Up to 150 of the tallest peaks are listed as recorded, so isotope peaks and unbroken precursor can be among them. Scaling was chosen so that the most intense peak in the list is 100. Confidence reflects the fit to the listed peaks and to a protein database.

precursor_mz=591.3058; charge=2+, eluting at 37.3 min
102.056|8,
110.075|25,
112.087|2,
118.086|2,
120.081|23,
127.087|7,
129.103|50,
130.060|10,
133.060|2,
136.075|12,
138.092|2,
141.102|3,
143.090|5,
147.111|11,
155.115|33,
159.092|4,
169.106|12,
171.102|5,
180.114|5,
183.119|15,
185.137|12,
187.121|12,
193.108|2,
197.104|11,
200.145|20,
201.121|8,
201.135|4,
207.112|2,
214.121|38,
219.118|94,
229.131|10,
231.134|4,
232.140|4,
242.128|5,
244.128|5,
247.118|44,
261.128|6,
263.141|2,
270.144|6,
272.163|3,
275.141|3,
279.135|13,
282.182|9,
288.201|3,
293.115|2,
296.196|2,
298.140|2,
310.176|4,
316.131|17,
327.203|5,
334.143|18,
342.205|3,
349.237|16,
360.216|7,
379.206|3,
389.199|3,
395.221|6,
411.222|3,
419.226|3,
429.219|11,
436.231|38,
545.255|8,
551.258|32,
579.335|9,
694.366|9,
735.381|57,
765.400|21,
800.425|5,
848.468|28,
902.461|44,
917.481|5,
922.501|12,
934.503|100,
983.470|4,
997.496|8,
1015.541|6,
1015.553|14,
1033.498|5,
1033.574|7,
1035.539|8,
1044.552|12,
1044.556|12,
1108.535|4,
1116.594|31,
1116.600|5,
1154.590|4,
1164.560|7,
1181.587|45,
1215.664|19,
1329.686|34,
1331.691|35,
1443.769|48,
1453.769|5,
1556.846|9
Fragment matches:
ion	m/z
y2 +GR	232.140
y3 +F	379.206
y4 +G	436.231
y5 +N(deam)	551.258
y7 +AI	735.381
y8 +I	848.468
b3 +M(ox)VS	334.143
y9-H2O	917.481
b3-CH4SO	270.144
b3-H2O	316.131
b4-H2O	429.219
a2	219.118
int SIA	272.163
R-NH3 immonium	112.087
F immonium	120.081
Assignment: M(ox)VSIAIN(deam)GFGR, high
Formula: C51H84N14O16S
Calculated monoisotopic mass: 1180.5910 Da
Precursor error: +5.1 ppm
Intensity explained: 25%
Cleavages seen: 6 of 10
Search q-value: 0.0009

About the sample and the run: The digest was prepared with trypsin.